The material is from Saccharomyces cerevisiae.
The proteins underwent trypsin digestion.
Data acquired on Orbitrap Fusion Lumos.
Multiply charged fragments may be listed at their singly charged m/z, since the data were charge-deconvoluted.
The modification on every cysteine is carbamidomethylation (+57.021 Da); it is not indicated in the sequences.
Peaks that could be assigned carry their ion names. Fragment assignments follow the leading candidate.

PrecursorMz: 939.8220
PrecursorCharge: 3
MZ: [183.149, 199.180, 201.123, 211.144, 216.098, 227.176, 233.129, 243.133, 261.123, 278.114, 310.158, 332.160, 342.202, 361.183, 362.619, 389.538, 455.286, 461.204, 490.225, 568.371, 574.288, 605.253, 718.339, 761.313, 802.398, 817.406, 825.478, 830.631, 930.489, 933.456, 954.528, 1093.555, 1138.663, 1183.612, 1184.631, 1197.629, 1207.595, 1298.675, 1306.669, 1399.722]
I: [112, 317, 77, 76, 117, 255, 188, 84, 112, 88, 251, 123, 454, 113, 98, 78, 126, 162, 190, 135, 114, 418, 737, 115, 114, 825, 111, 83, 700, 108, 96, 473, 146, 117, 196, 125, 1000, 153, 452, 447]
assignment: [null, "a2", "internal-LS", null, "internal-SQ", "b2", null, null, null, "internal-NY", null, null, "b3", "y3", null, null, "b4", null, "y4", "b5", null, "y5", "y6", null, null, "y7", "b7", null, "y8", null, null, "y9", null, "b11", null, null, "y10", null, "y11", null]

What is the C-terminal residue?
Arginine, symbol R.

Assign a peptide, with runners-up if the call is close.
LLDLLQEGSVDLSQVNYLVLDEADR (99%)

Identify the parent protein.
ATP-dependent RNA helicase DBP3 (DBP3, P20447), residues 242 to 266.

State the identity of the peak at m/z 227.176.
The ion b2 accounts for m/z 227.176: the first 2 residues (LL), charge 1+.

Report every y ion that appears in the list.
y3, y4, y5, y6, y7, y8, y9, y10 and y11.